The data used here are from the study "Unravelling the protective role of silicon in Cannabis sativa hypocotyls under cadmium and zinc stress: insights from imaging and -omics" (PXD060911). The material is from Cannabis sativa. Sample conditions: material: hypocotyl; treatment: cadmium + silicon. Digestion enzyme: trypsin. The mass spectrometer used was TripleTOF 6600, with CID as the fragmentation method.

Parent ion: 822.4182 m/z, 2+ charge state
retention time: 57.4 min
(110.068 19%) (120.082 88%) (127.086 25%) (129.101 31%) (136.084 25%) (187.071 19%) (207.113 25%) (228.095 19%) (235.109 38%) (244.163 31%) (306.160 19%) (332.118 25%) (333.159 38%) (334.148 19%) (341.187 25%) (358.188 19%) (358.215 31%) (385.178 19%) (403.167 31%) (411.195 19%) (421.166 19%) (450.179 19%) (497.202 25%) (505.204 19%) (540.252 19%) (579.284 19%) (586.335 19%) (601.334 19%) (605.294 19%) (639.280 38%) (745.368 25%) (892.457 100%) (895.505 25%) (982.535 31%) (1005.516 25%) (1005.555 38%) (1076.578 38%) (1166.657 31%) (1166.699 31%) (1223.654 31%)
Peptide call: ADFSFALFSGGVSNPK
Confidence: 99%
Modifications: none
Molecular formula: C76H110N18O23
Monoisotopic mass: 1642.7991 Da
Intensity explained: 54%
Backbone bonds with an ion: 8 of 15
Neutral mass: 1642.822 Da
Residues whose order the peaks leave open: A1-D2, F3-S4, F8-G10, G11-S13, P15-K16
Ion assignments: 892.46 (y9+), 120.08 (F immonium), 235.11 (internal FS), 639.28 (b6+), 1005.56 (y10+), 1076.58 (y11+), 129.10 (y1-H2O+), 244.16 (y2+), 358.22 (y3+), 403.17 (b4-H2O+), 1223.65 (y12+), 207.11 (internal FS-CO), 341.19 (y3-NH3+), 497.20 (internal DFSF), 187.07 (b2+), 421.17 (b4+), 601.33 (y6+)